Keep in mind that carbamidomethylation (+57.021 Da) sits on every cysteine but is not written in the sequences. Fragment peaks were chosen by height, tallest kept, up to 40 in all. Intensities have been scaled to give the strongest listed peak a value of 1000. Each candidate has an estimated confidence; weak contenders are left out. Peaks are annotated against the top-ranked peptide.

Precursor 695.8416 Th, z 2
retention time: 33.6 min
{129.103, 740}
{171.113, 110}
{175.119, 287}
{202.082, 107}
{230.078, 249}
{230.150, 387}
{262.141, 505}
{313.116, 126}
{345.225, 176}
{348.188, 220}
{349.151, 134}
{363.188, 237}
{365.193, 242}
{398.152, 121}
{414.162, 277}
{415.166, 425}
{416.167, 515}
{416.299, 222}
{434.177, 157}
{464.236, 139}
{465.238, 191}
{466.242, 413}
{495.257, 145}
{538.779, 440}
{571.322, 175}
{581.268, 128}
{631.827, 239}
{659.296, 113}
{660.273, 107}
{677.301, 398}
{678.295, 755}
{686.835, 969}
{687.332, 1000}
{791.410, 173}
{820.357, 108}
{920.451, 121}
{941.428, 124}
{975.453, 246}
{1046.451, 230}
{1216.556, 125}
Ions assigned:
* 175.119 = y1
* 345.225 = y3
* 571.322 = y5
* 791.410 = y7
* 920.451 = y8
* 538.779 = y9++
* 820.357 = b7
* 1046.451 = b9
* 1216.556 = b11
* 686.835 = prec-H2O++
* 687.332 = prec-NH3++
Putative peptide: QADREGYPEVAR
Posterior probability: 99%
Not ruled out: none close
PTMs: none
Formula: C58H91N19O21
Precursor mass error: +3.6 ppm
Cleavages seen: 6 of 11
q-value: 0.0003
Protein: Rubredoxin/rubrerythrin (PBR_1296, D8DTP5)
Residues: 87-98
Neutral mass: 1389.669 Da
Order taken from the database: Q1-D3, G6-Y7, P8-E9, V10-A11

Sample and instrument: Sample organism: Segatella baroniae B14. Prevotella bryantii B14 was grown anaerobically with or without monensin (ethanol vehicle control) and sampled over 72 h for label-free proteomics. The design compares monensin-treated and control cultures across time points, with triplicate cultures. Cleavage enzyme: trypsin. Instrument = Q Exactive HF; fragmentation = HCD.